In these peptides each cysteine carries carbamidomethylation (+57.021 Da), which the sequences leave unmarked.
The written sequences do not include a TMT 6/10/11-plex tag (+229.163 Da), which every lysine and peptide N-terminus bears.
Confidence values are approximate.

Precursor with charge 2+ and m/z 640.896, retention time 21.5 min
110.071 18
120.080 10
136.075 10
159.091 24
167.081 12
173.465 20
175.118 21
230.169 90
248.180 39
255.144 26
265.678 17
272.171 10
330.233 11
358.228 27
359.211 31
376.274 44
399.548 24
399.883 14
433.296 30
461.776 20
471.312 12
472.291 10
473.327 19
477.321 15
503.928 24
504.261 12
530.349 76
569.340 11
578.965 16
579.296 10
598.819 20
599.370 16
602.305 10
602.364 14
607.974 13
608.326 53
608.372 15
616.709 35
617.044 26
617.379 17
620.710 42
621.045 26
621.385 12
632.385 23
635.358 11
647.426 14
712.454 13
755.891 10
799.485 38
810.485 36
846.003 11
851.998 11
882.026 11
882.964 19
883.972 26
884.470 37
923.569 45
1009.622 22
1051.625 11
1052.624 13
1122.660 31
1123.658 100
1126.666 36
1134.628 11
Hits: {"QIQLSPLPR": "99%"}
Mods: only the fixed ones
Elemental formula: C55[13C]4H102N15[15N]O15
Theoretical neutral mass: 1279.7815 Da
Bond coverage: 7 of 8
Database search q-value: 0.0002
Organism: Chaetomium thermophilum
Order taken from the database: P6-L7
Fragment matches:
175.118,y1
230.169,cleaved tag
255.144,y2-NH3
272.171,y2
330.233,a1
358.228,b1
471.312,b2
569.340,y5
599.370,b3
632.385,parent-NH3(2+)
712.454,b4
799.485,b5
810.485,y7
923.569,y8
1009.622,b7

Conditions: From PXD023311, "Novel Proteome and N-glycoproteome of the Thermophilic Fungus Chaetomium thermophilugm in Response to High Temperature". The material is from Thermochaetoides thermophila. Recorded for this sample: strain: CGMCC 3.17990; material: mycelium; medium: CCM medium; time: 3 days growth; temperature: 30, 50 and 55 °C mixed in one TMT set; fraction: 10. enzyme=trypsin. Fragment spectra were generated by HCD and measured on Q Exactive Plus.